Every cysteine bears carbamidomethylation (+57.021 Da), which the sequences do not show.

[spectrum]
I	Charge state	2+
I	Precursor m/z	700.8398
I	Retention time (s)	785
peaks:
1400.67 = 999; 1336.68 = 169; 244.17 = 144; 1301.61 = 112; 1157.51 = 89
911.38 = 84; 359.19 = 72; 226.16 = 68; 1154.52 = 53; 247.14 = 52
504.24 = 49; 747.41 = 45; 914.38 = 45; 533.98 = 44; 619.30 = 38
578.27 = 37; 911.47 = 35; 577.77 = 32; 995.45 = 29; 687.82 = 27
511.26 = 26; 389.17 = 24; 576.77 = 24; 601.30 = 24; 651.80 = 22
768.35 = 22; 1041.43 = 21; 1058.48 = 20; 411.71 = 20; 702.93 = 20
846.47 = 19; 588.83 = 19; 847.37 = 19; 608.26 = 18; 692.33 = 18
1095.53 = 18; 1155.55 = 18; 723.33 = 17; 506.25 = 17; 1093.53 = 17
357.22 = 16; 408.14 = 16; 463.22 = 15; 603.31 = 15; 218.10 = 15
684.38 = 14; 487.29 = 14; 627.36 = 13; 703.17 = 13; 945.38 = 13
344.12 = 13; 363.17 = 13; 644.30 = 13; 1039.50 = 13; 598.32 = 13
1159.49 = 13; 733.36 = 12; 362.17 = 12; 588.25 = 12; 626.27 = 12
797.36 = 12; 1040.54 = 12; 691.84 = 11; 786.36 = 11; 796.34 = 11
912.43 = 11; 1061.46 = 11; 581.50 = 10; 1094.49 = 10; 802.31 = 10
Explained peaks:
244.17 y2
359.19 y3
487.29 y4
747.41 y6
1039.50 y8
1154.52 y9
577.77 y9 2+
1301.61 y10
247.14 b2
362.17 b3
914.38 b7
1157.51 b9
226.16 y2-H2O
846.47 y7-CH4SO
511.26 y8-H2O 2+
691.84 parent-H2O 2+
692.33 parent-NH3 2+
1400.67 parent
408.14 int. DEY
578.27 y9 2+ 13C
Rank 1: VFDEYM(ox)LKDPK
Reliability: 0.99
Next best: nothing close
Formula: C64H97N13O20S
Monoisotopic mass: 1399.6694 Da
Error: -3.1 ppm
Explained intensity: 62%
Cleavages seen: 7 of 10
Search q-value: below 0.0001
Protein match: Beta-hexosaminidase Amuc_2136 (Amuc_2136, B2UPR7)

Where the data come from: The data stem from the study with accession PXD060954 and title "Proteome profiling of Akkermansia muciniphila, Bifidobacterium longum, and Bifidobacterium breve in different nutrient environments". Source organism: Akkermansia muciniphila ATCC BAA-835. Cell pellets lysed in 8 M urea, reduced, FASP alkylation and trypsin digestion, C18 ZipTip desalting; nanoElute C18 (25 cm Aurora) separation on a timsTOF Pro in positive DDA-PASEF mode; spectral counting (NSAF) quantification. Sample details: strain: ATCC BAA-835; treatment: monoculture; medium: BHI base medium; material: cell pellet; time: 24 h. Protein cleavage by trypsin. Data were collected on timsTOF Pro.